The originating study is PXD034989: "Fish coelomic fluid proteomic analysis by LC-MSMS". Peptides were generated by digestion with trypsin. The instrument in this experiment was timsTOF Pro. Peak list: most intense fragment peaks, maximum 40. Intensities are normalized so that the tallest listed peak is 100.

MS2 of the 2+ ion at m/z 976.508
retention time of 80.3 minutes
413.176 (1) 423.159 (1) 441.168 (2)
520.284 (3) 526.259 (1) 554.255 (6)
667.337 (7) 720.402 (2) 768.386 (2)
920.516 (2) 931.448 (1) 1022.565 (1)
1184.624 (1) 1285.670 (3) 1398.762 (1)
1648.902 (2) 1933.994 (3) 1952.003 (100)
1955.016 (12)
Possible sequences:
1. DTSHLITYTSISLPTFR 99%
Formula: C88H138N22O28; Matched intensity: 90%; Bond coverage: 9 of 16; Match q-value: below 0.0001; Measured neutral mass: 1951.001 Da
Labelled peaks: {"413.176": "a4", "423.159": "b4-18", "441.168": "b4", "520.284": "y4", "526.259": "a5", "554.255": "b5", "667.337": "b6", "720.402": "y6", "768.386": "b7", "920.516": "y8", "931.448": "b8", "1184.624": "y10", "1285.670": "y11", "1398.762": "y12", "1648.902": "y14", "1952.003": "precursor"}